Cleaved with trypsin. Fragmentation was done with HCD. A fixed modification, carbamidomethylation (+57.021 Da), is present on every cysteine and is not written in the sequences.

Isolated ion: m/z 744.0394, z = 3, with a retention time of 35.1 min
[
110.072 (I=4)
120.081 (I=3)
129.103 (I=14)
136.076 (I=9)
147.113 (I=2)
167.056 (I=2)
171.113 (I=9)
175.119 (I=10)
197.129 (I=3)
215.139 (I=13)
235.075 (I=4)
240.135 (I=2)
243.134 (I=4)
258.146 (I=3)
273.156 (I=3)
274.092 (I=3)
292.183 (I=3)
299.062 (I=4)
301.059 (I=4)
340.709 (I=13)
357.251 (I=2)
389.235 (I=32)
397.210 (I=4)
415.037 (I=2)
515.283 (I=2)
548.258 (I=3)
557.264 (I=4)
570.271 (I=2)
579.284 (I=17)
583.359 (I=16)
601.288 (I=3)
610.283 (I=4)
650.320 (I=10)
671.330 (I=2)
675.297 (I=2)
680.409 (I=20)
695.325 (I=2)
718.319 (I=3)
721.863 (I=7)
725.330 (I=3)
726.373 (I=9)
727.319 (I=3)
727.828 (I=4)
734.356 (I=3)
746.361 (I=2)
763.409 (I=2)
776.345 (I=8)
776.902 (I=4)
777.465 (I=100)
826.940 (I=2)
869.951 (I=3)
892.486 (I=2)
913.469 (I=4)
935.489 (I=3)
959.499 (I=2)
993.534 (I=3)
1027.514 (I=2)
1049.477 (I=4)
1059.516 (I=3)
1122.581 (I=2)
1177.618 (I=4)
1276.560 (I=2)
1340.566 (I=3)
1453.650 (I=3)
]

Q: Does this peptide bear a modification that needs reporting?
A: Yes, list oxidation on M4.

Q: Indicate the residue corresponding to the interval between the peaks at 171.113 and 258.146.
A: That is a gap of 87.033, so it matches serine (S) (residue mass 87.032).

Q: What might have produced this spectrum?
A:
1. IGSM[+15.9949]SSVTSNKETDPPPPLTR (99%)

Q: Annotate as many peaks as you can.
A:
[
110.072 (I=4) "?"
120.081 (I=3) "?"
129.103 (I=14) "?"
136.076 (I=9) "?"
147.113 (I=2) "?"
167.056 (I=2) "?"
171.113 (I=9) "b2"
175.119 (I=10) "y1"
197.129 (I=3) "int(LT-H2O)"
215.139 (I=13) "int(LT)"
235.075 (I=4) "int(SM[+15.9949])"
240.135 (I=2) "b3-H2O"
243.134 (I=4) "?"
258.146 (I=3) "b3"
273.156 (I=3) "?"
274.092 (I=3) "?"
292.183 (I=3) "y5²⁺"
299.062 (I=4) "?"
301.059 (I=4) "?"
340.709 (I=13) "y6²⁺"
357.251 (I=2) "?"
389.235 (I=32) "y7²⁺"
397.210 (I=4) "?"
415.037 (I=2) "?"
515.283 (I=2) "?"
548.258 (I=3) "?"
557.264 (I=4) "?"
570.271 (I=2) "?"
579.284 (I=17) "?"
583.359 (I=16) "y5"
601.288 (I=3) "?"
610.283 (I=4) "b12-H2O²⁺"
650.320 (I=10) "?"
671.330 (I=2) "?"
675.297 (I=2) "?"
680.409 (I=20) "y6"
695.325 (I=2) "?"
718.319 (I=3) "b14-H2O²⁺"
721.863 (I=7) "?"
725.330 (I=3) "?"
726.373 (I=9) "y13²⁺"
727.319 (I=3) "?"
727.828 (I=4) "?"
734.356 (I=3) "?"
746.361 (I=2) "?"
763.409 (I=2) "?"
776.345 (I=8) "?"
776.902 (I=4) "y14²⁺"
777.465 (I=100) "y7"
826.940 (I=2) "?"
869.951 (I=3) "y16²⁺"
892.486 (I=2) "y8"
913.469 (I=4) "y17²⁺"
935.489 (I=3) "?"
959.499 (I=2) "?"
993.534 (I=3) "y9"
1027.514 (I=2) "?"
1049.477 (I=4) "?"
1059.516 (I=3) "?"
1122.581 (I=2) "y10"
1177.618 (I=4) "?"
1276.560 (I=2) "?"
1340.566 (I=3) "?"
1453.650 (I=3) "b14"
]